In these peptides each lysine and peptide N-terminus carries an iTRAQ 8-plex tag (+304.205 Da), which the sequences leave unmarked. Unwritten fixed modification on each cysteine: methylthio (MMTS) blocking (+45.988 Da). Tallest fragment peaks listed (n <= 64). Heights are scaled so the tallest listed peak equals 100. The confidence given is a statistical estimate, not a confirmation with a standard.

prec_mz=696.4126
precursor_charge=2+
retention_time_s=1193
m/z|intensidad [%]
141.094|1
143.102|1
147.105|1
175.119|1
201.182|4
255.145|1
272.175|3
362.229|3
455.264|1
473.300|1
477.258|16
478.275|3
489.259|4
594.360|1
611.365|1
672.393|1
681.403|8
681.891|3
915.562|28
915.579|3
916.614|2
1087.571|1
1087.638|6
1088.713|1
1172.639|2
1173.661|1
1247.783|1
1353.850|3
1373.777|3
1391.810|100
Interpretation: GDPNKPR (probable)
Formula: C46[13C]14H102N18[15N]2O17; Matched intensity: 73%; Cleavages seen: 4 of 6; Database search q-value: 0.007; Protein: High mobility group protein B2 (HMGB2, P26583); Residues: 4-10; Organism: Homo sapiens; Residues the ladder does not order: P3-K5
Assigned peaks: 175.119: y1, 255.145: y2-NH3, 272.175: y2, 362.229: b1, 477.258: b2, 915.562: y5, 1391.810: precursor

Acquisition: The sample derives from Homo sapiens. Experimental condition: strain: Calu-3; material: cells. Digestion: trypsin. Run on TripleTOF 5600.